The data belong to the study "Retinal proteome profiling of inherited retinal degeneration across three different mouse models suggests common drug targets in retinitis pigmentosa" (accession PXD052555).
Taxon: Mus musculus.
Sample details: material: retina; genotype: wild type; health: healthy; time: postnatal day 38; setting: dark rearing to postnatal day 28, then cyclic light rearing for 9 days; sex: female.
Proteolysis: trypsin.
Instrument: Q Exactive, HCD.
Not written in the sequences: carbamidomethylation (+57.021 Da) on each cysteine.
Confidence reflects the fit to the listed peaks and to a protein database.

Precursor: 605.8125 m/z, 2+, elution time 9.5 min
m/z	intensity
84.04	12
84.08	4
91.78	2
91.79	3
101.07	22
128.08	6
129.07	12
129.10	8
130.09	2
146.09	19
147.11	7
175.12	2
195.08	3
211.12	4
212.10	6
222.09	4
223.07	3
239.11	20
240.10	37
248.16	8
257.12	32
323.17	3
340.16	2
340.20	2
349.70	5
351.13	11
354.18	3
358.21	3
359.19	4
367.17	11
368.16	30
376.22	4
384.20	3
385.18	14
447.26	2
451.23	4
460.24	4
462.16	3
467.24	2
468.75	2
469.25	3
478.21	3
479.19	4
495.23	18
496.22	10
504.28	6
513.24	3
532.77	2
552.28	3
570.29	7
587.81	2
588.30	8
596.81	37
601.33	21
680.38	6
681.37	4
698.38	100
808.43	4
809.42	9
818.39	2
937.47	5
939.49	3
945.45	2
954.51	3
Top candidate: QQQQPPGAQTK, probability 99%
PTMs: none
Molecular formula: C50H83N17O18
Monoisotopic mass: 1209.6102 Da
Precursor mass error: +0.2 ppm
Backbone bonds with an ion: 9 of 10
Protein: Cone-rod homeobox protein (Crx, O54751)
Protein positions: 103-113
Protein's organism: Mus musculus
Stretches of unproven order: none
Annotated peaks: 84.04 (immonium Q-NH3) | 84.08 (immonium K-NH3) | 101.07 (a1+) | 129.07 (GA internal) | 129.10 (y1-H2O+) | 130.09 (y1-NH3+) | 147.11 (y1+) | 239.11 (b2-H2O+) | 240.10 (b2-NH3+) | 248.16 (y2+) | 257.12 (b2+) | 323.17 (QPP internal) | 349.70 (y7++) | 354.18 (QQP internal) | 358.21 (y3-H2O+) | 359.19 (y3-NH3+) | 367.17 (b3-H2O+) | 368.16 (b3-NH3+) | 376.22 (y3+) | 385.18 (b3+) | 447.26 (y4+) | 451.23 (QQPP internal) | 468.75 (y9-H2O++) | 495.23 (b4-H2O+) | 496.22 (b4-NH3+) | 504.28 (y5+) | 513.24 (b4+) | 532.77 (y10-H2O++) | 552.28 (PPGAQT internal) | 596.81 (precursor-H2O++) | 601.33 (y6+) | 680.38 (y7-H2O+) | 698.38 (y7+) | 808.43 (y8-H2O+) | 809.42 (y8-NH3+) | 937.47 (y9-NH3+) | 945.45 (b9-H2O+) | 954.51 (y9+)